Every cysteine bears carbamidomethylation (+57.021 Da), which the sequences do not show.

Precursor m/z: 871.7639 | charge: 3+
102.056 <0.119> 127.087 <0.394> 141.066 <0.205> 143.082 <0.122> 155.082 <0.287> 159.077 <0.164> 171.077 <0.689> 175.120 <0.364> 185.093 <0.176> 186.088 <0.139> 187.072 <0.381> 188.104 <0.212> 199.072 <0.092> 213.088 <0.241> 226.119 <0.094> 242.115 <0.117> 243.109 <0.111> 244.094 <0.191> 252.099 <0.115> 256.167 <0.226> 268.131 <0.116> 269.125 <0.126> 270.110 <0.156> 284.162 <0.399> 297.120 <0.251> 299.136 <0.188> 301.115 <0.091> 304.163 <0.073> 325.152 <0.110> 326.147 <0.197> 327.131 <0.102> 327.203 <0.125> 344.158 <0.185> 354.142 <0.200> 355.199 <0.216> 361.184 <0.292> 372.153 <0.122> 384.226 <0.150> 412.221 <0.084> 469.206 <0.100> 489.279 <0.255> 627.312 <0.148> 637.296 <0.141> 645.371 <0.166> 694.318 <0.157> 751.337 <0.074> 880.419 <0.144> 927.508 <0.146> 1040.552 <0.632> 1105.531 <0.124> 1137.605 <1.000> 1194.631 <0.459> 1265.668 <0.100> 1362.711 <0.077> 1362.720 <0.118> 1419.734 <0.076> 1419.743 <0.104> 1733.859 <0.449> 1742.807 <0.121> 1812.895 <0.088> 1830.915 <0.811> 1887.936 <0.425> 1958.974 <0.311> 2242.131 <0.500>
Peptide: GEGGAP(ox)GIAGPP(ox)GGSGPAGPP(ox)GPQGVKGER - likely
Observed mass: 2612.270 Da
Assigned peaks:
imm. E	102.056
GP-CO internal	127.087
P(ox)G-CO internal	143.082
GP internal	155.082
a2	159.077
P(ox)G internal	171.077
y1	175.120
AP(ox) internal	185.093
QG internal	186.088
b2	187.072
PQ internal	226.119
GAP(ox) internal	242.115
b3	244.094
GPP(ox) internal	268.131
P(ox)GI internal	284.162
GGAP(ox) internal	299.136
b4	301.115
y2	304.163
GPP(ox)G internal	325.152
y3-NH3	344.158
b5-H2O	354.142
AP(ox)GI internal	355.199
y3	361.184
b5	372.153
P(ox)GIAG internal	412.221
PP(ox)GGSG internal	469.206
y4	489.279
b8-H2O	637.296
y6	645.371
b11	880.419
y9	927.508
y10	1040.552
y11	1137.605
y12	1194.631
y13	1265.668
y14	1362.711
y15	1419.734
y19	1733.859
y20-H2O	1812.895
y20	1830.915
y21	1887.936
y22	1958.974
y25	2242.131

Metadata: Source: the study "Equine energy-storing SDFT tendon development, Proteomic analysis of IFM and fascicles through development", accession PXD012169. The sample originates from Equus caballus. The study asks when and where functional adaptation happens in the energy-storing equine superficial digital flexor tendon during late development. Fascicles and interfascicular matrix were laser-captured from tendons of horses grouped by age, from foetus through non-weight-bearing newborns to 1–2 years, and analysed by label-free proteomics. The sample: material: superficial digital flexor tendon interfascicular matrix. The digesting enzyme was trypsin. Acquired on Q Exactive.